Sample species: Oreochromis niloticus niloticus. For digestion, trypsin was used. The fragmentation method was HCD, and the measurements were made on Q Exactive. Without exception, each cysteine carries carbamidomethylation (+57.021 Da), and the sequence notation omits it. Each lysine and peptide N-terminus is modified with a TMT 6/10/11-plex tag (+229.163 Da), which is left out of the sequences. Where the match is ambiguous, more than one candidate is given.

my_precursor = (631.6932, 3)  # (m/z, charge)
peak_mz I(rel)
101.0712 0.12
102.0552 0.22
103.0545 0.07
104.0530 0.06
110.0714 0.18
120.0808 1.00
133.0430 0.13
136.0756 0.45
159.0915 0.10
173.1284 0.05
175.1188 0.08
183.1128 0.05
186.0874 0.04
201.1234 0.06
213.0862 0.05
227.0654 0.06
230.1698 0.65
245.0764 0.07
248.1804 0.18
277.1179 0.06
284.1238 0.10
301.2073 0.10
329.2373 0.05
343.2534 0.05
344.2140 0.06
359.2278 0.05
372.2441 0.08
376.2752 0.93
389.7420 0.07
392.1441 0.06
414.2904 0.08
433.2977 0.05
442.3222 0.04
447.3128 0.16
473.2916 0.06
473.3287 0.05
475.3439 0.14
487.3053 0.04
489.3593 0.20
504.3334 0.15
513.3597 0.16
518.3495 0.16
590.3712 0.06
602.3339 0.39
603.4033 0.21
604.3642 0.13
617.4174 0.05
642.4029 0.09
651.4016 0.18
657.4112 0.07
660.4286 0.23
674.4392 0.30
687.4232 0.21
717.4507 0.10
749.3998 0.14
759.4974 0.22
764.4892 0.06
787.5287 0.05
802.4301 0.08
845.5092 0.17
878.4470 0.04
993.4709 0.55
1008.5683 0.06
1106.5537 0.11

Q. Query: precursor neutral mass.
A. Using (m/z − 1.00728) × 3, the mass is 1892.058 Da.

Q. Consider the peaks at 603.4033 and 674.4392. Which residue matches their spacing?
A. gap=71.0359; residue=alanine (A); residue mass=71.0371

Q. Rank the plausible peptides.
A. AATEFEDLIANLK
Estimated probability: 0.99

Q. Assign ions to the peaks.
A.
376.2752  y1
489.3593  y2
603.4033  y3
674.4392  y4
787.5287  y5
301.2073  b1
372.2441  b2
473.2916  b3
602.3339  b4
749.3998  b5
878.4470  b6
993.4709  b7
1106.5537  b8
657.4112  y4-17
186.0874  internal AN
227.0654  internal ED-18
245.0764  internal ED
277.1179  internal EF
392.1441  internal FED
102.0552  immonium E
120.0808  immonium F
230.1698  intact tag
Apparently also in the isolation window: FNLLQYVVPDVK, 3+, precursor 631.71. Ions: y2 475.3439, y3 590.3712, b3 604.3642, y4 687.4232, b4 717.4507, b5 845.5092, b6 1008.5683